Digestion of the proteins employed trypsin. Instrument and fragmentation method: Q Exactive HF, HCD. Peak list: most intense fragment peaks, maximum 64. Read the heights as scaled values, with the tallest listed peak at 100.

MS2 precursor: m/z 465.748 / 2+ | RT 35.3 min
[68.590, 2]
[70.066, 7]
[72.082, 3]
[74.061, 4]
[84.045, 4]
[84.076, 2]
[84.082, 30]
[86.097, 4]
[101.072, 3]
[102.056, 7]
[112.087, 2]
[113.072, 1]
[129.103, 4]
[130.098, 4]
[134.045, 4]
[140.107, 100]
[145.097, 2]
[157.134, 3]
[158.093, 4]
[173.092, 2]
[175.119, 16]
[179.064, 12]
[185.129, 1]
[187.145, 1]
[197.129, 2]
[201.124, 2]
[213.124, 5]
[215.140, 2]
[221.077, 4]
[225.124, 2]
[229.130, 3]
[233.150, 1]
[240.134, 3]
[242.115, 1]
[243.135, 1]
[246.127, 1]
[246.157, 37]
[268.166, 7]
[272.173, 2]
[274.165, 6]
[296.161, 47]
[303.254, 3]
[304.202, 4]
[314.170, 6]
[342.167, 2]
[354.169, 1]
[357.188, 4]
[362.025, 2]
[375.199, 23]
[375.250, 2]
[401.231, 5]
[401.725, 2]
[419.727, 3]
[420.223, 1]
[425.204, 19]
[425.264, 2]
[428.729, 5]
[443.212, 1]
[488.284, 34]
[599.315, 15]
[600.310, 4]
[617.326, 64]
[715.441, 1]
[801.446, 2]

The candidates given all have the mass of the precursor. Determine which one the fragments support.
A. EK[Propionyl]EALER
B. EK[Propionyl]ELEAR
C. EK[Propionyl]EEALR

Chosen: B (EK[Propionyl]ELEAR). Matches among the b and y ions: 7 for A, 9 for B and 7 for C.

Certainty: high
What each peak is:
imm E-H2O	84.045
imm L/I	86.097
a1+	102.056
imm R-NH3	112.087
y1-NH3+	158.093
y1+	175.119
int EL-CO	215.140
int EL-H2O	225.124
y2-NH3+	229.130
int EL	243.135
y2+	246.157
b2-H2O+	296.161
b2+	314.170
y3-H2O+	357.188
y3+	375.199
y6++	401.231
b3-H2O+	425.204
b3+	443.212
y4+	488.284
y5-H2O+	599.315
y5+	617.326
y6+	801.446